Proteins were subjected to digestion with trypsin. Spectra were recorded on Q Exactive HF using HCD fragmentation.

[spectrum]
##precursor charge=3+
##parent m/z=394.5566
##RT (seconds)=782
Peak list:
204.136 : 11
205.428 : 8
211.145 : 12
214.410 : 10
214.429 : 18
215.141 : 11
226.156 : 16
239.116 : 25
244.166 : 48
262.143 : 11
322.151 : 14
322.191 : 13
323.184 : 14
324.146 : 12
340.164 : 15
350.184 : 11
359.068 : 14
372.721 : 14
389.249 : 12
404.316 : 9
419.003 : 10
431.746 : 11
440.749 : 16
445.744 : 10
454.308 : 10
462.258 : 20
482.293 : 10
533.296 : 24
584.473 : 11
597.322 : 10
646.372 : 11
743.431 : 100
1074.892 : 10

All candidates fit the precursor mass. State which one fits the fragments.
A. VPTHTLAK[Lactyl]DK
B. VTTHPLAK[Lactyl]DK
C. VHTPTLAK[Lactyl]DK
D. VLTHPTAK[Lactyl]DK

Answer: B
Looking at matched b and y ions, we get 4 for A, 6 for B, 4 for C and 3 for D.

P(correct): 90%
Assignments: 262.143 y2; 322.151 internal TTH-H2O; 340.164 internal TTH; 431.746 y7-H2O²⁺; 440.749 y7²⁺; 462.258 y3; 533.296 y4; 597.322 internal PLAK[Lactyl]D; 646.372 y5; 743.431 y6